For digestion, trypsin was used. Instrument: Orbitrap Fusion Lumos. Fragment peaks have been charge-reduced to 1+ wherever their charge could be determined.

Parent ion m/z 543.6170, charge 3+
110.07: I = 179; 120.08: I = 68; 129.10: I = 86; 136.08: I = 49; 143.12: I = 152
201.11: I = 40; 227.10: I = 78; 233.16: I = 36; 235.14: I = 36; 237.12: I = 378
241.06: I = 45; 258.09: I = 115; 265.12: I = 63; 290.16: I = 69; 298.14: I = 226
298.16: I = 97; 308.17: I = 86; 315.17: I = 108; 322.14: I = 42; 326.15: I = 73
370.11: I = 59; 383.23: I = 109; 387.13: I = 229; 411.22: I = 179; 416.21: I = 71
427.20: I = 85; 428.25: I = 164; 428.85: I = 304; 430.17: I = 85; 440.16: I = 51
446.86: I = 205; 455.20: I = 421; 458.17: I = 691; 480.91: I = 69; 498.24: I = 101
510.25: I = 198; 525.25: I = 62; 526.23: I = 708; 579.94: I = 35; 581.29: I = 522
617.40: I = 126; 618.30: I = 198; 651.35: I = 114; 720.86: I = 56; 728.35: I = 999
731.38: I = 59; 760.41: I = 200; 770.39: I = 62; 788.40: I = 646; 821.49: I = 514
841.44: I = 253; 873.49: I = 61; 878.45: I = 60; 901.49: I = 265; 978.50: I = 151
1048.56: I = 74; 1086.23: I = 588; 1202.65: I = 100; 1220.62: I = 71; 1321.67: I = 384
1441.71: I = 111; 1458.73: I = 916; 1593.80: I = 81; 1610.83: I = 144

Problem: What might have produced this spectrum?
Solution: GIHTLEHLFAGFMR
Conf.: very strong, 99%

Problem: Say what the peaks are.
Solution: 510.25 (y4); 581.29 (y5); 728.35 (y6); 841.44 (y7); 978.50 (y8); 1220.62 (y10); 1321.67 (y11); 1458.73 (y12); 308.17 (b3); 651.35 (b6); 788.40 (b7); 901.49 (b8); 1048.56 (b9); 1441.71 (y12-17); 720.86 (y12-18^2+); 290.16 (b3-18); 770.39 (b7-18); 143.12 (a2); 760.41 (a7); 873.49 (a8); 110.07 (H immonium); 120.08 (F immonium)